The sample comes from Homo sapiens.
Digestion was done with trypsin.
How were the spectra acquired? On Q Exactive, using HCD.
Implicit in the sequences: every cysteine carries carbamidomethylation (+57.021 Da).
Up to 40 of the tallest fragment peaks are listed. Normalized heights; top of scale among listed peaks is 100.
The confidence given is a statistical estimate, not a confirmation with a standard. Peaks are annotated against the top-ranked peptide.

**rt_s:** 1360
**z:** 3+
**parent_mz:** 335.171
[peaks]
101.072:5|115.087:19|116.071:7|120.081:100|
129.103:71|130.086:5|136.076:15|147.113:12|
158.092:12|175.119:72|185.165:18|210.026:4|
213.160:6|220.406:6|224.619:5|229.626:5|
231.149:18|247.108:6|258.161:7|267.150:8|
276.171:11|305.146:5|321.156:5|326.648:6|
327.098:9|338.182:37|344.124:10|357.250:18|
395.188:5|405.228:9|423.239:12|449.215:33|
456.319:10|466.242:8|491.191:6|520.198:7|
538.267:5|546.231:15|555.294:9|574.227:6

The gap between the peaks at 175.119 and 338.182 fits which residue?
The distance between the peaks is 163.063, which fits the residue mass of tyrosine (Y), 163.063.

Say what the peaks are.
y1 +R 175.119; y2 +Y 338.182; y3 +Q 466.242; b2 +KF 276.171; b3 +F 423.239; b4 +D 538.267; y1-NH3 158.092; y2-NH3 321.156; y3-NH3 449.215; b2-H2O 258.161; b3-H2O 405.228; imm. Q 101.072; imm. F 120.081; imm. Y 136.076

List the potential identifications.
KFFDQYR - very high

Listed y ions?
y1, y2 and y3.

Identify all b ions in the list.
b2, b3 and b4.

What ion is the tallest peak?
The ion observed at m/z 120.081 is imm. F. It represents the immonium ion of phenylalanine.